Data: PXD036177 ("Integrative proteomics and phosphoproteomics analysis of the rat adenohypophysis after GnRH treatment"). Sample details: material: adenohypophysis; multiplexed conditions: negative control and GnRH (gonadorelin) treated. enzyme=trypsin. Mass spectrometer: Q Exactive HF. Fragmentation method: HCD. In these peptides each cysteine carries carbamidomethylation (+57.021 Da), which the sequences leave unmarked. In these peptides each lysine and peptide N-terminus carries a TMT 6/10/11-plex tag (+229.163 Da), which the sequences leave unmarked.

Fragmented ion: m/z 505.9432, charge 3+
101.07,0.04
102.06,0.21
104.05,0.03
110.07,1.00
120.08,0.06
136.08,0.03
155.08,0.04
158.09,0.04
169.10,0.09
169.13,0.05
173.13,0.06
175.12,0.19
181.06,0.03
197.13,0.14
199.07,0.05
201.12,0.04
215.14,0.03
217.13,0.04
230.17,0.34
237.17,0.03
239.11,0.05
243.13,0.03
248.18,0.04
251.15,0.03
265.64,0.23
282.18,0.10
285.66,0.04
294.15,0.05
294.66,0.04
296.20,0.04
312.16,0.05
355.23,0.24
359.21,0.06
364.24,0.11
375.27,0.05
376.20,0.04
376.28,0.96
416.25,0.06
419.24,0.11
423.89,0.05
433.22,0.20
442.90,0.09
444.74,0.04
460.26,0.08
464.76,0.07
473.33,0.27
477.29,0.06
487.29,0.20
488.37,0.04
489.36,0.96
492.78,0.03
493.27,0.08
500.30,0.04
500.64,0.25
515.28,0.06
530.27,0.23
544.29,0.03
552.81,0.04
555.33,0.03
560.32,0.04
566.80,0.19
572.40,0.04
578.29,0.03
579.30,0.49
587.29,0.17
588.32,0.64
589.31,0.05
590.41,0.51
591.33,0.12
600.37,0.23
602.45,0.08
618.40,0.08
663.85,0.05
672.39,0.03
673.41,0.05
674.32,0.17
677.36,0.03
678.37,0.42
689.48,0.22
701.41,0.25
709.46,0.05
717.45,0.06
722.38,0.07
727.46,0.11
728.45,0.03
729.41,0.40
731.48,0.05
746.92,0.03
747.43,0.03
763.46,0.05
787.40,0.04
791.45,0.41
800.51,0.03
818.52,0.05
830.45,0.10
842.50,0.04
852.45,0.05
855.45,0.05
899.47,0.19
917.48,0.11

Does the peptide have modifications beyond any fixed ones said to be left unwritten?
None.

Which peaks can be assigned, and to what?
y1 at 175.12, y5 at 433.22, y6 at 530.27, y6²⁺ at 265.64, y7 at 587.29, y7²⁺ at 294.15, y8 at 674.32, y9 at 787.40, b1 at 416.25, b2 at 487.29, b3 at 600.37, b4 at 729.41, b5 at 842.50, y1-NH3 at 158.09, immonium E at 102.06, tag ion at 230.17

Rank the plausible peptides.
WAIELSGPGGGSR [0.99]

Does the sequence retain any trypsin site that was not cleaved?
Zero missed sites.

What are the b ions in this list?
b1, b2, b3, b4 and b5.

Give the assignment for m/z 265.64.
At m/z 265.64 the ion is y6²⁺, which denotes the last 6 residues (PGGGSR), charge 2+.

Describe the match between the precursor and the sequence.
The theoretical m/z is 505.9421, which gives an error of +2.2 ppm.